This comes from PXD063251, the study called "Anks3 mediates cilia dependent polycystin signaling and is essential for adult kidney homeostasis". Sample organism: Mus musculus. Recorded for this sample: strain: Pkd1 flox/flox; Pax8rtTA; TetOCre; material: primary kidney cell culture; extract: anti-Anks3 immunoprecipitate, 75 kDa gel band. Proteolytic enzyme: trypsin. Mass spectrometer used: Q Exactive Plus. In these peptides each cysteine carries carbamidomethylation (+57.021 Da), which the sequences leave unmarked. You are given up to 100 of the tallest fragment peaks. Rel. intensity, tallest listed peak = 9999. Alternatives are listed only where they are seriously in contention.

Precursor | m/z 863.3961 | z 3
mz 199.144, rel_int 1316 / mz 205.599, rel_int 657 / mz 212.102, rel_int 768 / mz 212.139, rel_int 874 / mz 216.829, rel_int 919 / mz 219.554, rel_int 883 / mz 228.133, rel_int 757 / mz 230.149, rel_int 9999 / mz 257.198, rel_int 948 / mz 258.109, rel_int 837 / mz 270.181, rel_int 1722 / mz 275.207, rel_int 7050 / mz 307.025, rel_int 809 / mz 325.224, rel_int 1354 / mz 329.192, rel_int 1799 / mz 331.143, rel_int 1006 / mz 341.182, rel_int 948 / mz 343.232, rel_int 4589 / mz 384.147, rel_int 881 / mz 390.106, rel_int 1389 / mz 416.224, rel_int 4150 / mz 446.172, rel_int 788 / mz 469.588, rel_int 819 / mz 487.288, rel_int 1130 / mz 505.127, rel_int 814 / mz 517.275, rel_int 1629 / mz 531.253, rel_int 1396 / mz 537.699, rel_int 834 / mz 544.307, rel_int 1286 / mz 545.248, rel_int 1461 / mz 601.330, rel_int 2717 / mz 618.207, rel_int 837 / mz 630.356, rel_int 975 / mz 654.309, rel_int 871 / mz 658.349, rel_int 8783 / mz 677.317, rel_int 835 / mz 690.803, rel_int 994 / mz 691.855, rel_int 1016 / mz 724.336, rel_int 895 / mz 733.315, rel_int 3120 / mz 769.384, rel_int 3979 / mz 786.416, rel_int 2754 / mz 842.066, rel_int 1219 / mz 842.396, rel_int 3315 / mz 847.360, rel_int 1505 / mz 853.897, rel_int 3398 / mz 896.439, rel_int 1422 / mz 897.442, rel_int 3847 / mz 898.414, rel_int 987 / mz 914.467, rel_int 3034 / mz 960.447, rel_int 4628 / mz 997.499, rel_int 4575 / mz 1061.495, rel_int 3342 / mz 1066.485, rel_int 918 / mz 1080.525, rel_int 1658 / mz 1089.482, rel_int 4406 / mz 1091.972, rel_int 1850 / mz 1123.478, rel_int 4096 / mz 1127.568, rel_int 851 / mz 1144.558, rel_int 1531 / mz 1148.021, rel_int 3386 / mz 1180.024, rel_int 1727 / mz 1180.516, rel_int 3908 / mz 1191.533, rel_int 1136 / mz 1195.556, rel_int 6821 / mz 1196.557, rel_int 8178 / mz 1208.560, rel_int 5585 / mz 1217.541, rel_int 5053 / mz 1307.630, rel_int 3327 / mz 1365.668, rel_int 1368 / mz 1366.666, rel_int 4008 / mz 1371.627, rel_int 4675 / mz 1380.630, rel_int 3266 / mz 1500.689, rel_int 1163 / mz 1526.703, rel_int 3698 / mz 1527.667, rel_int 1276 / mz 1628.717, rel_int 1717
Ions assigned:
y2 275.207
y4 487.288
y5 544.307
y6 601.330
y7 658.349
y8 786.416
y9 914.467
y10 1061.495
y10 2+ 531.253
y11 1208.560
y12 1371.627
y14 1628.717
y19 2+ 1123.478
y20 2+ 1180.024
b2 230.149
b3 343.232
b6 733.315
b7 847.360
b8 960.447
b9 1089.482
b9 2+ 545.248
b10 1217.541
b11 1380.630
b11 2+ 690.803
b12 1527.667
y2-H2O 257.198
y8-NH3 769.384
y9-NH3 897.442
y10-CH4SO 997.499
y11-NH3 1191.533
y12-CH4SO 1307.630
y12-H2O 2+ 677.317
y20-CH4SO 2+ 1148.021
b2-H2O 212.139
b3-H2O 325.224
precursor-CH4SO 3+ 842.066
int(GGP) 212.102
int(NL) 228.133
int(EQ) 258.109
int(PDK) 341.182
int(CDN) 390.106
precursor-CH4SO 3+ M+1 842.396
y20 2+ M+1 1180.516
Candidates, best first:
- TKIDCDNLEQYFM(+15.99)QQGGGPDKK: 99%
Modified residues: oxidation on M13
Elemental formula: C109H170N30O39S2
Theoretical neutral mass: 2587.1683 Da
Matched intensity: 67%
Bonds covered: 16 of 21
Protein's organism: Mus musculus
Precursor neutral mass: 2587.166 Da
Order taken from the database: T1-K2, D4-D6, P19-D20